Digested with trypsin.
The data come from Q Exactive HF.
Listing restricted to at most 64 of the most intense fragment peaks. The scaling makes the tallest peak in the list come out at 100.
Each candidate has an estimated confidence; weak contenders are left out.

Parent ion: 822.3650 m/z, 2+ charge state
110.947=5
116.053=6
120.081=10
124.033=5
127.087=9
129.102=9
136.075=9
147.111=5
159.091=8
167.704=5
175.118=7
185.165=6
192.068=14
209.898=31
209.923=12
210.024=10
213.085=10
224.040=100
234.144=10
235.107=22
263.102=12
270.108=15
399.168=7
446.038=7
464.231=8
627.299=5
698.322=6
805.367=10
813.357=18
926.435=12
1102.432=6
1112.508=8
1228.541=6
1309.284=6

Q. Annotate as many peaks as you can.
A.
147.111	y(1) +K
234.144	y(2) +S
464.231	y(4) +TE
627.299	y(5) +Y
698.322	y(6) +A
813.357	y(7) +D
926.435	y(8) +L
1112.508	y(9) +W
263.102	b(2) +DF
129.102	y(1)-H2O
399.168	b(4)-H2O
235.107	a(2)
270.108	int. GPD
120.081	immonium F
136.075	immonium Y
159.091	immonium W

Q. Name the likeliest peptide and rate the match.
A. DFGPDWLDAYTESK [firm]

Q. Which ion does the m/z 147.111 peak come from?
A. Assignment for m/z 147.111: y(1), i.e. the last residue (K), charge 1+.

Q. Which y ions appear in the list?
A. y1, y2, y4, y5, y6, y7, y8 and y9.

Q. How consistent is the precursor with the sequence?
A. Calculation gives m/z 822.3648, hence an error of +0.2 ppm.